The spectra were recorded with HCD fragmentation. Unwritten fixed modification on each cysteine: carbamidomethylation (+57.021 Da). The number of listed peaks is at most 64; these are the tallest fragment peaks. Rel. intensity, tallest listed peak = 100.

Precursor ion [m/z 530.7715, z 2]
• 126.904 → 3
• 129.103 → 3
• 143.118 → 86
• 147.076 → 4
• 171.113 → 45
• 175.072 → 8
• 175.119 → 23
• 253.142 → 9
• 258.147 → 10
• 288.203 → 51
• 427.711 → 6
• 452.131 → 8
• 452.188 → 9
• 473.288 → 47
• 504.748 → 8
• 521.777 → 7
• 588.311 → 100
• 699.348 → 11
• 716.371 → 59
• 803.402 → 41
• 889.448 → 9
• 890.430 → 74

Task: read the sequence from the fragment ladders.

Precursor record: m/z 530.7715 | charge 2+ | neutral mass 1059.528 Da.

y series, C-terminal residue first, counted from water plus a proton (19.018):
y1 175.119: +156.101 = R
y2 288.203: +113.084 = L/I
y4 473.288: +185.085 = tentatively A + N, or G + Q, order unknown
y5 588.311: +115.023 = perhaps D
y6 716.371: +128.060 = Q
y7 803.402: +87.031 = S
y8 890.430: +87.028 = S
From the final y ion to the full peptide (MH+): 170.11 = tentatively A + V, or G + L/I, order unknown

b series (read from the N-terminus; start 1.007, a proton):
b2 171.113: +170.106 = tentatively A + V, or G + L/I, order unknown
b3 258.147: +87.034 = S

Together the steps give <170.106>SSQ<115.023><185.085>LR, with each open stretch written as its mass. L stands for leucine or isoleucine, which have the same mass.

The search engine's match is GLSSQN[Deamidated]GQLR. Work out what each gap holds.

The gap of 170.106 is GL, calculated 170.106.
The gap of 115.023 is N[Deamidated], calculated 115.027.
The gap of 185.085 is GQ, calculated 185.080.
Total: 1059.531 Da calculated, 1059.528 Da from the precursor.

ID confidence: confident
Fragment ions: 143.118: a2; 147.076: int. SS-28; 171.113: b2; 175.072: int. SS; 175.119: y1; 258.147: b3; 288.203: y2; 473.288: y4; 521.777: parent-18(2+); 588.311: y5; 699.348: y6-17; 716.371: y6; 803.402: y7; 890.430: y8